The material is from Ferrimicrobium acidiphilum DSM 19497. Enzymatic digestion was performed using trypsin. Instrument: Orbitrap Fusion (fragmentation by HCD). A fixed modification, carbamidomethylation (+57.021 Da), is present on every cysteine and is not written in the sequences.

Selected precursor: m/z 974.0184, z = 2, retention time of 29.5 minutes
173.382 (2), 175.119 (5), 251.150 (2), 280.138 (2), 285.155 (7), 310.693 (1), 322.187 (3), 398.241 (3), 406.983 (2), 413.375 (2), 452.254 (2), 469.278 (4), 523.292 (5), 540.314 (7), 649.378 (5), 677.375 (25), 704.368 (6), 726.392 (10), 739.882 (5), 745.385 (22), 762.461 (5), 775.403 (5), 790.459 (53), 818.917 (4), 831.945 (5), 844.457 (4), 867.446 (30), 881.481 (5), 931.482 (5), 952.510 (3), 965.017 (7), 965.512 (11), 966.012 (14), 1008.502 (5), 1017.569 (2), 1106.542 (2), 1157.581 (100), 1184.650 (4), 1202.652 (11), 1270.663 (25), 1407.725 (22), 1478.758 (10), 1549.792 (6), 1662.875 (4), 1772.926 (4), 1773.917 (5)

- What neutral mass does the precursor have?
  Taking the proton mass 1.00728 off the m/z and then multiplying by 2 gives 1946.022 Da.

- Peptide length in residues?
  The peptide is 19 residues long.

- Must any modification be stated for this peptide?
  No.

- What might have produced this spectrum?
  NAVLAAHLPESVPGTTVDR [near certain, 99%]

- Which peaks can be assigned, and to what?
  175.119 y1, 745.385 y7, 844.457 y8, 931.482 y9, 1157.581 y11, 1270.663 y12, 1407.725 y13, 704.368 y13^2+, 1478.758 y14, 739.882 y14^2+, 1549.792 y15, 775.403 y15^2+, 1662.875 y16, 831.945 y16^2+, 881.481 y17^2+, 285.155 b3, 398.241 b4, 469.278 b5, 540.314 b6, 677.375 b7, 790.459 b8, 1202.652 b12, 1772.926 b18, 452.254 b5-NH3, 523.292 b6-NH3, 1184.650 b12-H2O, 649.378 a7, 762.461 a8, 965.017 parent-H2O^2+, 965.512 parent-NH3^2+, 251.150 internal-HL, 280.138 internal-AAH, 322.187 internal-AHL, 966.012 parent-NH3^2+ M+1, 1773.917 b18 M+1

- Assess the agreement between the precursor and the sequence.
  theoretical_mz=974.0183; error=+0.1 ppm.